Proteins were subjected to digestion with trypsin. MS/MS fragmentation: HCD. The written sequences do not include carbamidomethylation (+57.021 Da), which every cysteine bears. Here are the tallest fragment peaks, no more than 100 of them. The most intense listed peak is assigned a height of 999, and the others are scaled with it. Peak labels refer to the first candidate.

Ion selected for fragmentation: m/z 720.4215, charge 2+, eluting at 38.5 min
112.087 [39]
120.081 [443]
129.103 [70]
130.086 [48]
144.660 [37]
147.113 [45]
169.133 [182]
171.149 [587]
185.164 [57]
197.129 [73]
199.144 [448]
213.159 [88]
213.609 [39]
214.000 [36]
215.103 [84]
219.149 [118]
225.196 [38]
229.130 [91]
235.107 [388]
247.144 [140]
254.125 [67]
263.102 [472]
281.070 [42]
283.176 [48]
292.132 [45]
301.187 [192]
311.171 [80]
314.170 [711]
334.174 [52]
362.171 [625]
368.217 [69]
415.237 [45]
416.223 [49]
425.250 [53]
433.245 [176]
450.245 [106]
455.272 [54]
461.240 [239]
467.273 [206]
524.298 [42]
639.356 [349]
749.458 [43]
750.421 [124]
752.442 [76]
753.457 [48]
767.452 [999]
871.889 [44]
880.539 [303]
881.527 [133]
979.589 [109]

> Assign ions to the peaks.
y1 147.113 | y3 301.187 | y7 767.452 | y8 880.539 | b2 199.144 | b3 314.170 | b4 461.240 | y1-18 129.103 | y1-17 130.086 | y3-18 283.176 | y7-17 750.421 | a2 171.149 | a4 433.245 | int(PV-28) 169.133 | int(VI-28) 185.164 | int(PV) 197.129 | int(VI) 213.159 | int(VD) 215.103 | int(FV-28) 219.149 | int(DF-28) 235.107 | int(FV) 247.144 | int(DF) 263.102 | int(PVN) 311.171 | int(VDF) 362.171 | int(PVNR) 467.273 | R-17 immonium 112.087 | F immonium 120.081

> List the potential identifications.
1) VVDFVIPVNRPGK - 99%

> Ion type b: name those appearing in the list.
b2, b3 and b4.

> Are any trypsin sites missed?
No, none.

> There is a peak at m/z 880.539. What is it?
The peak at m/z 880.539 is the ion y8, which here means the last 8 residues (IPVNRPGK), charge 1+.

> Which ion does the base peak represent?
m/z 767.452 is identified as y7, representing the last 7 residues (PVNRPGK), charge 1+.